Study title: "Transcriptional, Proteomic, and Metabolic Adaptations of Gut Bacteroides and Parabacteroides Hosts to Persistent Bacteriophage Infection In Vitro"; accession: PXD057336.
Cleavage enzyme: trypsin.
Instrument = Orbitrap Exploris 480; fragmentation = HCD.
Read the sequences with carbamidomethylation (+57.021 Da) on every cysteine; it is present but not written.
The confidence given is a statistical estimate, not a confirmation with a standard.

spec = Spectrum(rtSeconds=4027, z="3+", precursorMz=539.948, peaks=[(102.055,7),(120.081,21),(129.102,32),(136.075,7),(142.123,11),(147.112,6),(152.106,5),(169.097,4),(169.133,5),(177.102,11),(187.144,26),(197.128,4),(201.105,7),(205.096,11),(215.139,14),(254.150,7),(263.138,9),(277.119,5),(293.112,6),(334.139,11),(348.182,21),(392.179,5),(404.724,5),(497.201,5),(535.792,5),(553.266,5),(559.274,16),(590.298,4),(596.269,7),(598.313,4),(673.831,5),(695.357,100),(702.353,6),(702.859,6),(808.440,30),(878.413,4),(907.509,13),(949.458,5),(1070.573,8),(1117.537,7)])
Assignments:
y6: 695.357
y6++: 348.182
y7 +I: 808.440
y7++: 404.724
y8 +V: 907.509
y9 +Y: 1070.573
y9++: 535.792
y12++ +GFE: 702.353
b2 +LT: 215.139
b2-H2O: 197.128
b3-H2O: 254.150
a2: 187.144
internal-GF-CO: 177.102
internal-GF: 205.096
internal-YV: 263.138
internal-FE: 277.119
internal-EY: 293.112
internal-GFE: 334.139
internal-EYV: 392.179
internal-GFEY: 497.201
imm(E): 102.055
imm(F): 120.081
imm(Y): 136.075
y12++ isotope: 702.859
Putative peptide: LTGFEYVIPTHQGR
Reliability: 0.90
Not ruled out: none in contention
Chemical formula: C74H112N20O21
Theoretical neutral mass: 1616.8311 Da
Bonds covered: 5 of 13
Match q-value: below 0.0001
Measured neutral mass: 1616.822 Da
Residues whose order the peaks leave open: L1-T2, G3-E5, P9-R14